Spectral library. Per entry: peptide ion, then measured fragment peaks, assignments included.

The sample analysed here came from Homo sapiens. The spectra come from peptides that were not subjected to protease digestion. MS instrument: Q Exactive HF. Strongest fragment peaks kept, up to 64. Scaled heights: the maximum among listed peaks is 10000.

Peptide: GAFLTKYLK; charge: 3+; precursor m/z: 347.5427
81.070|3145
84.081|3208 [imm K-NH3]
85.065|665
86.097|5088 [imm L/I]
95.086|617
101.071|4824 [a2]
102.092|3657
110.071|455
114.565|876
120.081|7598 [imm F]
123.117|10000
129.066|1562 [b2]
129.102|3281 [y1-H2O]
130.086|893 [y1-NH3]
132.102|435
143.094|5410
143.118|870
145.049|1307
147.112|1230 [y1]
156.101|534
159.065|389
162.076|614
184.133|1929
187.143|337
190.125|757
191.118|709
193.138|3962
202.107|8276
206.146|352
216.123|1744
223.487|549
227.138|570
228.122|434
230.151|484
233.164|2115
243.146|975
245.149|1376
250.153|1059
260.112|353
260.197|423 [y2]
261.159|424
264.668|496
284.185|1672
284.683|1116
302.195|1782
324.216|640
334.727|406
345.238|1016
383.247|531 [y6²⁺]
384.734|668
385.742|612
402.211|372
416.224|503
423.260|906 [y3]
433.241|329 [internal AFLT]
434.782|465
442.287|564
456.781|326 [y7²⁺]
485.285|1094
506.297|502 [internal LTKY]
551.354|386 [y4]
652.402|1763 [y5]
685.385|543
765.484|486 [y6]
Posterior probability: 99%

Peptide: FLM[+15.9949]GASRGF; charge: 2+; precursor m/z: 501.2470
70.066|2321
72.081|1797
74.060|403
81.070|1158
84.045|430
84.081|3516
86.097|10000 [imm L/I]
102.092|4805
110.071|858
120.081|6401 [imm F]
123.117|4116
129.102|2020
132.102|583
136.076|2668
143.118|1561
147.113|751
157.133|521
166.086|1503 [y1]
166.159|440
171.113|449
174.056|961
180.102|669
184.170|386
185.129|541
193.138|727
202.107|6147
226.154|1053
233.165|4202 [a2]
244.165|2961
245.187|469
249.159|500
253.119|544
261.159|1282 [b2]
284.185|1956
284.683|1384
318.683|630
325.723|377
334.175|375
334.728|1240
339.170|1193 [y7-CH4SO²⁺]
371.169|363 [y7²⁺]
384.735|759
402.213|487
412.274|368
425.774|542
469.247|346 [parent-CH4SO²⁺]
485.286|1813
526.326|874
528.327|452
537.274|568 [y5]
553.288|504
576.368|397
585.370|815
594.300|2900 [y6]
626.376|349
636.352|535
644.384|844
677.336|2435 [y7-CH4SO]
685.391|872
729.472|1937
741.333|1901 [y7]
756.481|358
757.471|1620
768.467|454
Posterior probability: 99%